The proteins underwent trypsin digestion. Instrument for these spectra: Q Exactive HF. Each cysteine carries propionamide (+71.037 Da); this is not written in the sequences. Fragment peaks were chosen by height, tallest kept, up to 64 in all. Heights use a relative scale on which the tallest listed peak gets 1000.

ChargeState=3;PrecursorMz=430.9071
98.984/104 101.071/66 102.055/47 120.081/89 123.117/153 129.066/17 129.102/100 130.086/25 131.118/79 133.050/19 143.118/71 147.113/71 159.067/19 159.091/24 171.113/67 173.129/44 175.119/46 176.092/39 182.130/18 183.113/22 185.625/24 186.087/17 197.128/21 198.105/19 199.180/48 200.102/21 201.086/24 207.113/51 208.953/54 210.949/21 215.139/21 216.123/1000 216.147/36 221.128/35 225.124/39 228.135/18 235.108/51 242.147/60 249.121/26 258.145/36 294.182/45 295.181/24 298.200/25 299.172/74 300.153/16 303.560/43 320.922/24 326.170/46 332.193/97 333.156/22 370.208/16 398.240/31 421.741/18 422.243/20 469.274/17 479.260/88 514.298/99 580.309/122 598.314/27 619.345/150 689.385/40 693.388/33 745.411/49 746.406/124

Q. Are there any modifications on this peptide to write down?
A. No, none.

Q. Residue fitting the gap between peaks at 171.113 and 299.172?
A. The distance between the peaks is 128.059, which fits the residue mass of glutamine (Q), 128.059.

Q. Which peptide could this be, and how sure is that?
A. VAQVAEITFGQK - very strong

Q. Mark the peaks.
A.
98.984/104 [none] 101.071/66 [Imm-Q] 102.055/47 [Imm-E] 120.081/89 [Imm-F] 123.117/153 [none] 129.066/17 [none] 129.102/100 [y1-H2O] 130.086/25 [y1-NH3] 131.118/79 [none] 133.050/19 [none] 143.118/71 [a2] 147.113/71 [y1] 159.067/19 [none] 159.091/24 [none] 171.113/67 [b2] 173.129/44 [none] 175.119/46 [none] 176.092/39 [none] 182.130/18 [none] 183.113/22 [none] 185.625/24 [none] 186.087/17 [none] 197.128/21 [none] 198.105/19 [none] 199.180/48 [none] 200.102/21 [none] 201.086/24 [none] 207.113/51 [none] 208.953/54 [none] 210.949/21 [none] 215.139/21 [none] 216.123/1000 [none] 216.147/36 [none] 221.128/35 [none] 225.124/39 [none] 228.135/18 [none] 235.108/51 [none] 242.147/60 [none] 249.121/26 [none] 258.145/36 [y2-NH3] 294.182/45 [none] 295.181/24 [none] 298.200/25 [none] 299.172/74 [b3] 300.153/16 [int VAE] 303.560/43 [none] 320.922/24 [none] 326.170/46 [none] 332.193/97 [y3] 333.156/22 [int FGQ] 370.208/16 [int AQVA] 398.240/31 [b4] 421.741/18 [none] 422.243/20 [none] 469.274/17 [b5] 479.260/88 [y4] 514.298/99 [none] 580.309/122 [y5] 598.314/27 [b6] 619.345/150 [none] 689.385/40 [none] 693.388/33 [y6] 745.411/49 [none] 746.406/124 [none]

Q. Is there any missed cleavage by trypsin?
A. Missed cleavages: none.

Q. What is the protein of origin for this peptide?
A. Erlin-2 (ERLIN2, Q1RMU4), residues 221 to 232.

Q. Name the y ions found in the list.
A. y1, y3, y4, y5 and y6.

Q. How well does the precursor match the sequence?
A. Expected m/z 430.9066; deviation +1.2 ppm.